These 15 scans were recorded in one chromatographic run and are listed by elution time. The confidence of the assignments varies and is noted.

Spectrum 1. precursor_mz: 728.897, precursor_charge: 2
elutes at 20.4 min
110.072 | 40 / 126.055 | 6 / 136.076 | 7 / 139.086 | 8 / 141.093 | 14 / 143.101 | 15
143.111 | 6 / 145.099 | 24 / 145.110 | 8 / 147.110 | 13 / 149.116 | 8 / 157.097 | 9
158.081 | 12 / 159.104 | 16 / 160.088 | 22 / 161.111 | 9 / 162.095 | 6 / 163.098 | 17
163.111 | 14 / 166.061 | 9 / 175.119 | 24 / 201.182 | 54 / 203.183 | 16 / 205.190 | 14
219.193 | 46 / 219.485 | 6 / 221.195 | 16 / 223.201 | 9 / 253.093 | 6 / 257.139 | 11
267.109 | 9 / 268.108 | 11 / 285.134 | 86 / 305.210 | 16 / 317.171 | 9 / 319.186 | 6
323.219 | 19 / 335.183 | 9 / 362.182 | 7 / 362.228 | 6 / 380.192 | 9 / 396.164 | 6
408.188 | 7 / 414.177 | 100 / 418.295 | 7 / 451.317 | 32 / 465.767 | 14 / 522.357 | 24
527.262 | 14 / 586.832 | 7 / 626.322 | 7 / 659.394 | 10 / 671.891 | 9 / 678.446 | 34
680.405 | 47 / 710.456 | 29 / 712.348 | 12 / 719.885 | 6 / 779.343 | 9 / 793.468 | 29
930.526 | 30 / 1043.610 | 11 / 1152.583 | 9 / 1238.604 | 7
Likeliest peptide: FHEIHDGVAK(itraq8)
Estimated probability: 0.99
Modifications: an iTRAQ 8-plex tag on K10
Residues whose order the peaks leave open: F1-H2, G7-V8
Peak labels: 451.317: y1 | 522.357: y2 | 678.446: y4 | 793.468: y5 | 930.526: y6 | 465.767: y6++ | 1043.610: y7 | 586.832: y8++ | 285.134: b2 | 414.177: b3 | 527.262: b4 | 779.343: b6 | 396.164: b3-H2O | 257.139: a2 | 719.885: precursor-H2O++ | 157.097: internal GV | 253.093: internal HD | 267.109: internal HE | 362.182: internal HEI-H2O | 380.192: internal HEI | 110.072: immonium H | 305.210: intact tag

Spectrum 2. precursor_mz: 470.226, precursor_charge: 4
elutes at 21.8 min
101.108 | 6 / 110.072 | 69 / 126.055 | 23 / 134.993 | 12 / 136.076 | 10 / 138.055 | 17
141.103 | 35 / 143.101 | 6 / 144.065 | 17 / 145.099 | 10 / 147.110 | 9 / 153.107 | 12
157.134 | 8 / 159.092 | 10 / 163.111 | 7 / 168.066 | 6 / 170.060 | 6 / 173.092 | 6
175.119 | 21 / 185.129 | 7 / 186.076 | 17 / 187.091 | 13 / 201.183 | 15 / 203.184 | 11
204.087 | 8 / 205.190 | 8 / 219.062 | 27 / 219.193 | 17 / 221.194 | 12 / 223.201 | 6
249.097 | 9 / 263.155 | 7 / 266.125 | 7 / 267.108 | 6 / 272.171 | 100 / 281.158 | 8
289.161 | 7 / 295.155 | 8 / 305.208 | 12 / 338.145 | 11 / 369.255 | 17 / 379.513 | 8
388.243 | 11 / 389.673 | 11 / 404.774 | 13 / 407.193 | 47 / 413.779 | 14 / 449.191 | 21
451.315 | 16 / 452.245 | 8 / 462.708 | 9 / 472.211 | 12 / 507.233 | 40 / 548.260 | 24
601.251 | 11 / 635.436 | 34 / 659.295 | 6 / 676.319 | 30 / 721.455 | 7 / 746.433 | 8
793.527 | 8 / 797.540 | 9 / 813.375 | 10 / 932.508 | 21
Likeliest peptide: (itraq8)-M(ox)HAIGFYHEHC(cam)R
Estimated probability: 0.30
Close rivals: anything else (prob. 0.70)
Peak labels: 175.119: y1 | 472.211: y3 | 601.251: y4 | 452.245: b1 | 295.155: b2++ | 110.072: immonium H | 136.076: immonium Y

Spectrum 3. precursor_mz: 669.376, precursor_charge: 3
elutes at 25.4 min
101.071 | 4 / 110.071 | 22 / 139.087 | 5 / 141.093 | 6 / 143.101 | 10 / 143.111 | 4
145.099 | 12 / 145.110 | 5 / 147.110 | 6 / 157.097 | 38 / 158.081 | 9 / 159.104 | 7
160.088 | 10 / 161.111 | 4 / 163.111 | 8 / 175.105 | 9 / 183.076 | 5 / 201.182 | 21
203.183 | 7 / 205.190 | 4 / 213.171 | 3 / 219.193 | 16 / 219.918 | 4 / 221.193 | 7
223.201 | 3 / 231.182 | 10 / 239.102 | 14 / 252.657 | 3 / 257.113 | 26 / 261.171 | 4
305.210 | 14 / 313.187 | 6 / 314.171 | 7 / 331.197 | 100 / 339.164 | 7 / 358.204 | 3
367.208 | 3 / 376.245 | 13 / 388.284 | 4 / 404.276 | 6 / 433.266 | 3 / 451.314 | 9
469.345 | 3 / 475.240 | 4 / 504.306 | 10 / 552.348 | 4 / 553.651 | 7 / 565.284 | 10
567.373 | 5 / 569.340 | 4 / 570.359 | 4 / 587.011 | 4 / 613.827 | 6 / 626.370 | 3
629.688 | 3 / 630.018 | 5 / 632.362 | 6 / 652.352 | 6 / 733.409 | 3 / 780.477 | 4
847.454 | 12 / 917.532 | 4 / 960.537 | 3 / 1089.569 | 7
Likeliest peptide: (itraq8)-AQQTNIEHK(itraq8)VET
Estimated probability: 0.95
Modifications: an iTRAQ 8-plex tag on the N-terminus and an iTRAQ 8-plex tag on K9
Residues whose order the peaks leave open: K9-T12
Peak labels: 780.477: y4 | 917.532: y5 | 376.245: b1 | 504.306: b2 | 632.362: b3 | 733.409: b4 | 847.454: b5 | 960.537: b6 | 1089.569: b7 | 613.827: b8++ | 101.071: immonium Q | 110.071: immonium H | 305.210: intact tag

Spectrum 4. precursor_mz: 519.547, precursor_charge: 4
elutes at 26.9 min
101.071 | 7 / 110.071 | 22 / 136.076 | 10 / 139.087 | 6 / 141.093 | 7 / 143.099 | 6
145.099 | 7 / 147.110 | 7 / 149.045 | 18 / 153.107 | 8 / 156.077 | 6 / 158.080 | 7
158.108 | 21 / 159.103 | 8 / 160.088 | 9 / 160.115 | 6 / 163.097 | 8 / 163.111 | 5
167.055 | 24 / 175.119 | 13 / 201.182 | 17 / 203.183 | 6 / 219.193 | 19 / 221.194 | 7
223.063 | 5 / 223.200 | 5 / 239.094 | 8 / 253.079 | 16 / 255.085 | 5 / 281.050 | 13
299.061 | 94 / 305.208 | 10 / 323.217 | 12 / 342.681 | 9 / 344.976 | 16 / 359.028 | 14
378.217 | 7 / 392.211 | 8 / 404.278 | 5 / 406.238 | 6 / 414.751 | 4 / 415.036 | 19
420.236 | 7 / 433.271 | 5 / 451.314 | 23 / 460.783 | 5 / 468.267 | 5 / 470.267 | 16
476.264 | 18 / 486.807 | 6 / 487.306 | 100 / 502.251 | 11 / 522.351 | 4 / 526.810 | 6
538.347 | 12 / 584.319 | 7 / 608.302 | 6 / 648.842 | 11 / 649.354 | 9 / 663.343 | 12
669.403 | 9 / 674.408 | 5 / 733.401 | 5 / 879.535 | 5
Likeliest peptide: (itraq8)-QLQHQIN(deam)EIQSK(itraq8)
Estimated probability: 0.75
Close rivals: anything else (prob. 0.25)
Peak labels: 451.314: y1 | 538.347: y2 | 433.271: b1 | 674.408: b3 | 406.238: b4++ | 470.267: b5++ | 526.810: b6++ | 584.319: b7++ | 648.842: b8++ | 101.071: immonium Q | 110.071: immonium H | 305.208: intact tag

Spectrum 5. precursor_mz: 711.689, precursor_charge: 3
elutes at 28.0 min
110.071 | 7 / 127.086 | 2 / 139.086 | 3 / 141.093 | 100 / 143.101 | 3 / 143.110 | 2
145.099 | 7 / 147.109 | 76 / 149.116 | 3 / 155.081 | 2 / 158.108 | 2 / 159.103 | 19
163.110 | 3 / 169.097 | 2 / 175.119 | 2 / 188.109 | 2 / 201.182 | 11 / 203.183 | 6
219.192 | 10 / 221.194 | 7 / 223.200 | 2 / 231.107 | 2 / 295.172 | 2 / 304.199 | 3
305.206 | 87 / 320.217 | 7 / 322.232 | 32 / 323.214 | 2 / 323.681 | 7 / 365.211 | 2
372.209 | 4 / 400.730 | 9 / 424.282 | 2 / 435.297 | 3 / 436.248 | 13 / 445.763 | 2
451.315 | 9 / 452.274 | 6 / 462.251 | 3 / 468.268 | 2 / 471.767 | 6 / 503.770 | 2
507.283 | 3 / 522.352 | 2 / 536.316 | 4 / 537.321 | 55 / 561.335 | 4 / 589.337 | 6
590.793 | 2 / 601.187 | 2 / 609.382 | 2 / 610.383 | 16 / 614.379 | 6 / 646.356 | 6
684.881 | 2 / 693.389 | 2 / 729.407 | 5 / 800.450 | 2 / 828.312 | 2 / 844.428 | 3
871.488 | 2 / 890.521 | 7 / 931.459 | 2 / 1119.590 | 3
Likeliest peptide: (itraq8)-FHGPPTTC(cam)SN(deam)DYK(itraq8)
Estimated probability: 0.90
Modifications: an iTRAQ 8-plex tag on the N-terminus, carbamidomethylation on C8, deamidation on N10 and an iTRAQ 8-plex tag on K13
Residues whose order the peaks leave open: P5-C8
Peak labels: 451.315: y1 | 614.379: y2 | 729.407: y3 | 365.211: y3++ | 844.428: y4 | 931.459: y5 | 452.274: b1 | 589.337: b2 | 295.172: b2++ | 646.356: b3 | 323.681: b3++ | 372.209: b4++ | 462.251: b6-H2O++ | 424.282: a1 | 561.335: a2 | 110.071: immonium H

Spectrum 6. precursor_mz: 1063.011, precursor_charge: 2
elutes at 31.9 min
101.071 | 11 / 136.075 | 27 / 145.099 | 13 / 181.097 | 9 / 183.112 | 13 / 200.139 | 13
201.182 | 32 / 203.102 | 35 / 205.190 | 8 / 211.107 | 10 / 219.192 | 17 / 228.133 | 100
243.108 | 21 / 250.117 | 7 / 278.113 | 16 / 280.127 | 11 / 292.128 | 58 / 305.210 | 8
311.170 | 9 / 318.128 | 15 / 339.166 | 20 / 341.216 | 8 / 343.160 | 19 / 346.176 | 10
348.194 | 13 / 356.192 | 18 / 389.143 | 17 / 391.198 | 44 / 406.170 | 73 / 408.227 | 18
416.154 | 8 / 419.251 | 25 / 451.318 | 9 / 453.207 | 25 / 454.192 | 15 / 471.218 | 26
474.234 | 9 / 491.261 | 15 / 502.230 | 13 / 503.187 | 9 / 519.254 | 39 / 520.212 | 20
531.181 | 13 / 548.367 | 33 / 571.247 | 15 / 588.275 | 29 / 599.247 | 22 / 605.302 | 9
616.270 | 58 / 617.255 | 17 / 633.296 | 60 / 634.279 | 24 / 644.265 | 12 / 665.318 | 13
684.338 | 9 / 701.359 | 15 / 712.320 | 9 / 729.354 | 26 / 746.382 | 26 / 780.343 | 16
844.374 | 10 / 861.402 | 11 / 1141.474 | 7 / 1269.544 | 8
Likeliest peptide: (itraq8)-NMDDTMEQYGSPK(itraq8) at M+1
Estimated probability: 0.80
Close rivals: anything else (prob. 0.20)
Peak labels: 451.318: y1 | 548.367: y2 | 419.251: b1 | 665.318: b3 | 780.343: b4 | 1141.474: b7 | 1269.544: b8 | 844.374: y12-H2O++ | 101.071: immonium Q | 136.075: immonium Y | 305.210: intact tag

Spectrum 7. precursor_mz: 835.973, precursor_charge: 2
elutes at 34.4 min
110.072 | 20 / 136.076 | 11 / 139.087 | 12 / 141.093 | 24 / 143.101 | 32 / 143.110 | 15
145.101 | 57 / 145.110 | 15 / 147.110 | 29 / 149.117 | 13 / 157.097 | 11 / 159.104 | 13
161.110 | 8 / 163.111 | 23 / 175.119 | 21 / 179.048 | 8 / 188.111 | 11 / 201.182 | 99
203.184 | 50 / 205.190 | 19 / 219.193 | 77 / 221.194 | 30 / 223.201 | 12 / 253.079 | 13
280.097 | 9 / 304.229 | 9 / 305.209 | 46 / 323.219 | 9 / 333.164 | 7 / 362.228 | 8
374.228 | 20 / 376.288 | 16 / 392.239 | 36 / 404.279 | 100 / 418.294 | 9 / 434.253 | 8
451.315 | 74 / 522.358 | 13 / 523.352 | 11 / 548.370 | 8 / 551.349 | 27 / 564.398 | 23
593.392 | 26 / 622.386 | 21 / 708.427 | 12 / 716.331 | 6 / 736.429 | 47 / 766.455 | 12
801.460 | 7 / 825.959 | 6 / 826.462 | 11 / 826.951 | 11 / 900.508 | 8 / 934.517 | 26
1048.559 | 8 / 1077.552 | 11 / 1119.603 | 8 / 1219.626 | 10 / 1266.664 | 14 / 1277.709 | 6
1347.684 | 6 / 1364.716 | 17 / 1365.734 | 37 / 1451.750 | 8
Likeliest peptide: (itraq8)-VFANPEDAAK(itraq8) at M+1
Estimated probability: 0.99
Modifications: an iTRAQ 8-plex tag on the N-terminus and an iTRAQ 8-plex tag on K10
Residues whose order the peaks leave open: P5-D7
Peak labels: 451.315: y1 | 522.358: y2 | 593.392: y3 | 934.517: y6 | 1048.559: y7 | 1119.603: y8 | 1266.664: y9 | 404.279: b1 | 551.349: b2 | 622.386: b3 | 736.429: b4 | 1077.552: b7 | 1219.626: b9 | 376.288: a1 | 523.352: a2 | 826.462: precursor-H2O++ | 826.951: precursor-NH3++

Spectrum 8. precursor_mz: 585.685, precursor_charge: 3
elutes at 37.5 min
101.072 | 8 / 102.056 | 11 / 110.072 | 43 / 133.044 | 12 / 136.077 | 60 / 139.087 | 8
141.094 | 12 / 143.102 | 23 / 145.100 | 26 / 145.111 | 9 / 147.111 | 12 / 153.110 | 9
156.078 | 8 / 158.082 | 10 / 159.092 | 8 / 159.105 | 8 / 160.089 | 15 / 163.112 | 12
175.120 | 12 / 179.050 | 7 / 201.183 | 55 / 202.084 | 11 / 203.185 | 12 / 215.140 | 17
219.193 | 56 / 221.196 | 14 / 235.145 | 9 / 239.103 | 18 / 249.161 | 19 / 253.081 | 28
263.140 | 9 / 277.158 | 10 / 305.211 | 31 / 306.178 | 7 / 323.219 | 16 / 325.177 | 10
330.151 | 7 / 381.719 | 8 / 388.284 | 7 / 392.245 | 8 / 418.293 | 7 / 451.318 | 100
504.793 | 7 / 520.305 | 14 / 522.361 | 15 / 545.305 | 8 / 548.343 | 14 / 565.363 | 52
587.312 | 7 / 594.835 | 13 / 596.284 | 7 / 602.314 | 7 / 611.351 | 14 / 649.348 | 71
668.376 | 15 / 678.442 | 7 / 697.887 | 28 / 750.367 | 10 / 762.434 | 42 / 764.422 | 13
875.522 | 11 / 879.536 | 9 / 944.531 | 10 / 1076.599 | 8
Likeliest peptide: (itraq8)-SQEILSNINK(itraq8) at M+1
Estimated probability: 0.99
Modifications: an iTRAQ 8-plex tag on the N-terminus and an iTRAQ 8-plex tag on K10
Residues whose order the peaks leave open: S6-N7
Peak labels: 451.318: y1 | 565.363: y2 | 678.442: y3 | 879.536: y5 | 392.245: b1 | 520.305: b2 | 649.348: b3 | 762.434: b4 | 875.522: b5 | 1076.599: b7 | 548.343: y2-NH3 | 944.531: b6-H2O | 101.072: immonium Q | 102.056: immonium E | 305.211: intact tag

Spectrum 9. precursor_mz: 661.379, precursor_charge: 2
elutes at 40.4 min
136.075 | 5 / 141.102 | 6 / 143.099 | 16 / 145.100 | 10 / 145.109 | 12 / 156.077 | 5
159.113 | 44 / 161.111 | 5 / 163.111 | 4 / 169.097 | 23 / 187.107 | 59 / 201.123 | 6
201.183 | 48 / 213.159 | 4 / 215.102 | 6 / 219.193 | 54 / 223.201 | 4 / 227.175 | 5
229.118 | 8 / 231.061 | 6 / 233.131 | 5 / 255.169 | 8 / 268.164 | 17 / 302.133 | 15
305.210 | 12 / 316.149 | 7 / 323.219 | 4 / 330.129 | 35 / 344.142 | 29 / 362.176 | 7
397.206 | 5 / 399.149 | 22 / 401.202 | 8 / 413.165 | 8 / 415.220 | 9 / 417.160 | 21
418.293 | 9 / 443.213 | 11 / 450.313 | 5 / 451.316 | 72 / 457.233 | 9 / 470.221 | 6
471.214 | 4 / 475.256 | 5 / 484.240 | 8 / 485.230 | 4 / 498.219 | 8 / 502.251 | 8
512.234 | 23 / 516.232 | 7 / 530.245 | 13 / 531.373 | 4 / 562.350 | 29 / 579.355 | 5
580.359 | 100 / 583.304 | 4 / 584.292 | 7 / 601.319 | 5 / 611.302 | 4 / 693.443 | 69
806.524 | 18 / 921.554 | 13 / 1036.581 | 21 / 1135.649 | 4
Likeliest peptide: VSVDDLIEK(itraq8)
Estimated probability: 0.99
Modifications: an iTRAQ 8-plex tag on K9
Residues whose order the peaks leave open: V1-S2
Peak labels: 451.316: y1 | 580.359: y2 | 693.443: y3 | 806.524: y4 | 921.554: y5 | 1036.581: y6 | 1135.649: y7 | 187.107: b2 | 401.202: b4 | 516.232: b5 | 562.350: y2-H2O | 169.097: b2-H2O | 268.164: b3-H2O | 498.219: b5-H2O | 611.302: b6-H2O | 159.113: a2 | 201.123: internal DL-CO | 215.102: internal VD | 227.175: internal LI | 229.118: internal DL | 231.061: internal DD | 302.133: internal SVD | 330.129: internal VDD | 344.142: internal DDL | 417.160: internal SVDD | 443.213: internal VDDL | 305.210: intact tag

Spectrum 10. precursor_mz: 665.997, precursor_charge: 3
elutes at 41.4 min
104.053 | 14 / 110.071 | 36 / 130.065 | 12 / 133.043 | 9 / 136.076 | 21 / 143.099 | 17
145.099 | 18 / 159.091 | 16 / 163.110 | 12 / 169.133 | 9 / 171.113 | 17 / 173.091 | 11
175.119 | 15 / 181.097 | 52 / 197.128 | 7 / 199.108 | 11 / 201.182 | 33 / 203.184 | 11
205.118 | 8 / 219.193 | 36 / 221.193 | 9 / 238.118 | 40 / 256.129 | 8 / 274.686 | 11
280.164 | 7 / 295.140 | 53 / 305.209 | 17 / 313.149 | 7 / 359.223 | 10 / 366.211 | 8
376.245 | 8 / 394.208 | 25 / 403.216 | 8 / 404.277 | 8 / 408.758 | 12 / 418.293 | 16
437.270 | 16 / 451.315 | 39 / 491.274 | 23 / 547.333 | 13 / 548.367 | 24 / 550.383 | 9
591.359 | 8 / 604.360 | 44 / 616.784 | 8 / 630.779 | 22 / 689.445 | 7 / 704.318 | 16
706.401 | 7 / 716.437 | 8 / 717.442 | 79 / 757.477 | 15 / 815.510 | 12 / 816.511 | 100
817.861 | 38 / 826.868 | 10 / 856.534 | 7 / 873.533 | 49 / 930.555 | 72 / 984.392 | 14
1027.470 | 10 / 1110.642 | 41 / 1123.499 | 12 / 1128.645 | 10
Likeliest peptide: (itraq8)-AC(cam)SDQEQHFSGTLIV
Estimated probability: 0.55
Close rivals: anything else (prob. 0.45)
Peak labels: 1123.499: b7 | 630.779: b8++ | 704.318: b9++ | 826.868: b12++ | 817.861: b12-H2O++ | 110.071: immonium H | 133.043: immonium C(cam)

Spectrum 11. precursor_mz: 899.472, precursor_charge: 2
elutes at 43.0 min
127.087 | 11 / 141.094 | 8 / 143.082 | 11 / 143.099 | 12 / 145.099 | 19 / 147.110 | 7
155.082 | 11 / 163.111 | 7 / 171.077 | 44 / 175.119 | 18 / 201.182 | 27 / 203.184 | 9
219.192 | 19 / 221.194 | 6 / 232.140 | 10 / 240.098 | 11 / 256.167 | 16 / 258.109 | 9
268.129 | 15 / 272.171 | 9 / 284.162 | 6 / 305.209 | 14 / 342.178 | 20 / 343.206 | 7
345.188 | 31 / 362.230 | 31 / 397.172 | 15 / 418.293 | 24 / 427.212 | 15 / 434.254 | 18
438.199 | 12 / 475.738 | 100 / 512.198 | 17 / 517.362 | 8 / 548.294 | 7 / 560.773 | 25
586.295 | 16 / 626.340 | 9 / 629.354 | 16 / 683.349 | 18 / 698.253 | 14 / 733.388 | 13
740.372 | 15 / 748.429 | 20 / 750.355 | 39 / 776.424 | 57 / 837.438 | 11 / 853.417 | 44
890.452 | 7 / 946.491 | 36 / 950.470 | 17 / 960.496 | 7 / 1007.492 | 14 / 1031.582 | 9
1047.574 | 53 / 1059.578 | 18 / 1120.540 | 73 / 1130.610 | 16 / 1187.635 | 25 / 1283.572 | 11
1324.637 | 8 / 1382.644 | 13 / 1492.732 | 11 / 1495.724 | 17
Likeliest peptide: (itraq8)-ENSDPLPNPWAPR at M+1
Estimated probability: 0.99
Modifications: an iTRAQ 8-plex tag on the N-terminus
Residues whose order the peaks leave open: S3-D4, P5-L6, P9-W10
Peak labels: 175.119: y1 | 272.171: y2 | 343.206: y3 | 626.340: y5 | 740.372: y6 | 837.438: y7 | 1047.574: y9 | 434.254: b1 | 548.294: b2 | 750.355: b4 | 960.496: b6 | 890.452: precursor-NH3++

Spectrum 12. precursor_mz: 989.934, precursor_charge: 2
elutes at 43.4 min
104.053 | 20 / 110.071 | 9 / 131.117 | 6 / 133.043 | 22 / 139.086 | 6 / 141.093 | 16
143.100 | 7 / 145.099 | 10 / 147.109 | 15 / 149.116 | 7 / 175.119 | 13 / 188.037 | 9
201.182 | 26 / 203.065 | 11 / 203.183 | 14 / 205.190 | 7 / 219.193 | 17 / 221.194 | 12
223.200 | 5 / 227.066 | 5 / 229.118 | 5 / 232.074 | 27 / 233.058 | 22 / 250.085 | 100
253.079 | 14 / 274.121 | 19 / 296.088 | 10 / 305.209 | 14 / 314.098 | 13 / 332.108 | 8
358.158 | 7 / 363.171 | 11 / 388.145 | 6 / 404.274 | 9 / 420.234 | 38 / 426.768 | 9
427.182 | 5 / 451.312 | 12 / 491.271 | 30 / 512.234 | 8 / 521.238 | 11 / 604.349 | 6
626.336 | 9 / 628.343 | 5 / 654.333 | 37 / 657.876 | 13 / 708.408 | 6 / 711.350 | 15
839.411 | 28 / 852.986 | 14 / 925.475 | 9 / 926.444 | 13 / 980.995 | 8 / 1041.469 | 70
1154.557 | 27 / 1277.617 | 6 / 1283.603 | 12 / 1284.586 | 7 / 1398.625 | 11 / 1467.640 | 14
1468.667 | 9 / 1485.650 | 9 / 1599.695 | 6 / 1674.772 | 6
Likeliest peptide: (itraq8)-DAYGQSDIEDSMIC(cam)A
Estimated probability: 0.99
Modifications: an iTRAQ 8-plex tag on the N-terminus and carbamidomethylation on C14
Residues whose order the peaks leave open: C14-A15
Peak labels: 250.085: y2 | 363.171: y3 | 420.234: b1 | 491.271: b2 | 654.333: b3 | 711.350: b4 | 839.411: b5 | 926.444: b6 | 1041.469: b7 | 1154.557: b8 | 1283.603: b9 | 1398.625: b10 | 1485.650: b11 | 232.074: y2-H2O | 1467.640: b11-H2O | 626.336: a3 | 203.065: internal SD | 229.118: internal DI | 274.121: internal IC(cam) | 332.108: internal EDS | 358.158: internal DIE | 388.145: internal GQSD | 104.053: immonium M | 133.043: immonium C(cam) | 305.209: intact tag

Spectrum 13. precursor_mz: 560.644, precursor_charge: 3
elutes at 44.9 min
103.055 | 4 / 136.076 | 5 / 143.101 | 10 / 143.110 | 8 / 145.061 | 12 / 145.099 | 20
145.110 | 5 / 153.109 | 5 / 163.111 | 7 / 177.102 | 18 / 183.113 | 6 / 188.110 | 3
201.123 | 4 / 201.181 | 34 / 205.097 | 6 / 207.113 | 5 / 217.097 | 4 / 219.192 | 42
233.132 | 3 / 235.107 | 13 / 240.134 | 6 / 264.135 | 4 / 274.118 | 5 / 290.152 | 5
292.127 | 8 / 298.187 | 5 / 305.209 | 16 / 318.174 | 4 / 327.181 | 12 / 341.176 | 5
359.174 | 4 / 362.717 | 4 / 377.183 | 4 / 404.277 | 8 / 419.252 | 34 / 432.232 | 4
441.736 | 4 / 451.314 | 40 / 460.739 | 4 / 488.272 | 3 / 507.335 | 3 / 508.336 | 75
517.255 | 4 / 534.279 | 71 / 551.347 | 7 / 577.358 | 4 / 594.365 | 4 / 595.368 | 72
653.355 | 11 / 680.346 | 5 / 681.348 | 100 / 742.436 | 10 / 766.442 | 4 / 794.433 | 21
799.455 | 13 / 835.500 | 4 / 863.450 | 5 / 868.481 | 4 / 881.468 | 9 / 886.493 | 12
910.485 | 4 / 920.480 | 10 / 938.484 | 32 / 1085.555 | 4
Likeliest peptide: (itraq8)-NN(deam)FLSGFSGK(itraq8)
Estimated probability: 0.95
Modifications: an iTRAQ 8-plex tag on the N-terminus, deamidation on N2 and an iTRAQ 8-plex tag on K10
Residues whose order the peaks leave open: none
Peak labels: 451.314: y1 | 508.336: y2 | 595.368: y3 | 298.187: y3++ | 742.436: y4 | 799.455: y5 | 886.493: y6 | 419.252: b1 | 534.279: b2 | 681.348: b3 | 794.433: b4 | 881.468: b5 | 938.484: b6 | 1085.555: b7 | 577.358: y3-H2O | 362.717: y4-H2O++ | 868.481: y6-H2O | 517.255: b2-NH3 | 863.450: b5-H2O | 920.480: b6-H2O | 653.355: a3 | 910.485: a6 | 145.061: internal SG | 177.102: internal GF-CO | 183.113: internal LS-H2O | 201.123: internal LS | 205.097: internal GF | 207.113: internal FS-CO | 217.097: internal FS-H2O | 235.107: internal FS | 274.118: internal SGF-H2O | 292.127: internal SGF | 305.209: intact tag

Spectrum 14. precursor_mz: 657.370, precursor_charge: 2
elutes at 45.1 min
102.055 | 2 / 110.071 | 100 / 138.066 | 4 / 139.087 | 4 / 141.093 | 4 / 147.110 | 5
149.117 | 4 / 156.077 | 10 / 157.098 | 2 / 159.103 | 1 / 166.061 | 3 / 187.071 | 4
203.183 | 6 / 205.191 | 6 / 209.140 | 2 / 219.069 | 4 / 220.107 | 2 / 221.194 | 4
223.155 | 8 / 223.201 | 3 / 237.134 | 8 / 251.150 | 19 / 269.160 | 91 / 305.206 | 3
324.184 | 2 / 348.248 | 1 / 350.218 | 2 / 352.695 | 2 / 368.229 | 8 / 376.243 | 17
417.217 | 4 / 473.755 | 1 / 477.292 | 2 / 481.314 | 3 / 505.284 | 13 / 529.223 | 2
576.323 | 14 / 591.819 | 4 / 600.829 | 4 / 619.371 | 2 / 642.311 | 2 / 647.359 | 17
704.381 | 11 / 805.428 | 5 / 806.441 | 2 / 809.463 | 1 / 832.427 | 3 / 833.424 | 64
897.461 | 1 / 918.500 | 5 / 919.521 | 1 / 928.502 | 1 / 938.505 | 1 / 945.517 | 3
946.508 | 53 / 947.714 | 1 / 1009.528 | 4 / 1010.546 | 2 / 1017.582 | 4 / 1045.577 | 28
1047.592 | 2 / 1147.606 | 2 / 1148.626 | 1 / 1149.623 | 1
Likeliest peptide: (itraq8)-AEAAGELVHL
Estimated probability: 0.99
Modifications: an iTRAQ 8-plex tag on the N-terminus
Residues whose order the peaks leave open: none
Peak labels: 269.160: y2 | 368.229: y3 | 481.314: y4 | 809.463: y8 | 938.505: y9 | 376.243: b1 | 505.284: b2 | 576.323: b3 | 647.359: b4 | 704.381: b5 | 833.424: b6 | 946.508: b7 | 1045.577: b8 | 591.819: b9++ | 251.150: y2-H2O | 350.218: y3-H2O | 928.502: b7-H2O | 348.248: a1 | 477.292: a2 | 619.371: a4 | 805.428: a6 | 1017.582: a8 | 187.071: internal GE | 209.140: internal VH-CO | 237.134: internal VH | 102.055: immonium E | 110.071: immonium H

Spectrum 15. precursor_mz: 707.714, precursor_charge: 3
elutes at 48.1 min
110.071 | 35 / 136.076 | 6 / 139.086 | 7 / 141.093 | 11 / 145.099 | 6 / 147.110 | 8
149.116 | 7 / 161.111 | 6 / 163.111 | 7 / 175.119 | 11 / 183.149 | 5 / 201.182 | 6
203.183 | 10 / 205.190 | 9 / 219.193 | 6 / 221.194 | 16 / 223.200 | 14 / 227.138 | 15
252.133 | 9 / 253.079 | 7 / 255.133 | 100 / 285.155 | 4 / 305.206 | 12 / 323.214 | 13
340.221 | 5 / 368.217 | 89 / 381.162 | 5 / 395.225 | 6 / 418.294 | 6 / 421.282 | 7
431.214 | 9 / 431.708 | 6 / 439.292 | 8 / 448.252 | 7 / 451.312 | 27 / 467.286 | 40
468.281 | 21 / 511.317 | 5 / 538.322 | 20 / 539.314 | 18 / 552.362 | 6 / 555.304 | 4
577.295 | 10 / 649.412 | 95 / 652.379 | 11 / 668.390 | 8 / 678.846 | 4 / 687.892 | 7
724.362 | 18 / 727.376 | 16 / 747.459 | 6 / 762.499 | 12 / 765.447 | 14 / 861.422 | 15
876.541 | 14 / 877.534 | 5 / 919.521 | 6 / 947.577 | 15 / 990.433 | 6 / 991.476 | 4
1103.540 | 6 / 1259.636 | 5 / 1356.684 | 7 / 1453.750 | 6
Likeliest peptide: unassigned

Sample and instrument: Sample source (organism): Penaeus vannamei. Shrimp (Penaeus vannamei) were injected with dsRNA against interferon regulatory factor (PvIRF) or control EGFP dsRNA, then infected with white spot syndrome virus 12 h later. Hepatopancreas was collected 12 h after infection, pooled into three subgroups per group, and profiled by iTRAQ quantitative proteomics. Recorded for this sample: material: hepatopancreas; treatment: white spot syndrome virus infection; time: 12 h post infection. enzyme=trypsin. Instrument: Q Exactive HF.